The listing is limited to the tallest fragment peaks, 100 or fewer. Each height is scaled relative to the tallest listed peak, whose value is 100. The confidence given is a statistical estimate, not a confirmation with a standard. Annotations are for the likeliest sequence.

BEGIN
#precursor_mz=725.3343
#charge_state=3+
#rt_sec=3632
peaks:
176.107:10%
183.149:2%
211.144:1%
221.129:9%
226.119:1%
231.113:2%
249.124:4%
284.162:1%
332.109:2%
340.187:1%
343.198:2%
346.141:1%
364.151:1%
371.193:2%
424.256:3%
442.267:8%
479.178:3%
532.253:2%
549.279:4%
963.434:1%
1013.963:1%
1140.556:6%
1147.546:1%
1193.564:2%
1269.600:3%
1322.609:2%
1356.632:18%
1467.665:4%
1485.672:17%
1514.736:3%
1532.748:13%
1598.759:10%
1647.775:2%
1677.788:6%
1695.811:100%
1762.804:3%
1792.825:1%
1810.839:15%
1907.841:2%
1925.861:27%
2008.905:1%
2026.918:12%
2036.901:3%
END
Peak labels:
y5 549.279
y10 1140.556
y11 +E 1269.600
y12 +S 1356.632
y13 +E 1485.672
y14 +L 1598.759
y15 +P 1695.811
y16 +D 1810.839
y17 +D 1925.861
y17^2+ 963.434
y18 +T 2026.918
y18^2+ 1013.963
b2 +FT 249.124
b3 +D 364.151
b4 +D 479.178
y5-NH3 532.253
y13-H2O 1467.665
y15-H2O 1677.788
y16-H2O 1792.825
y17-H2O 1907.841
y18-H2O 2008.905
b2-H2O 231.113
b3-H2O 346.141
a2 221.129
PL-CO internal 183.149
PL internal 211.144
QP internal 226.119
TDD internal 332.109
PLE internal 340.187
Proposed peptide: FTDDPLESESGRYQPGGRY (99%)
Mods: none | Mass error: +4.5 ppm | Explained intensity: 83% | Bond coverage: 10 of 18 | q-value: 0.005 | Order not fixed by the main ion series: S10-Q14, P15-Y19

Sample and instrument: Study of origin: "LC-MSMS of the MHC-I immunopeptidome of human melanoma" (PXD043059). The analysed material came from Homo sapiens. The sample: extract: MHC class I immunoprecipitated peptides. Undigested sample; no protease applied. Spectrometer: orbitrap.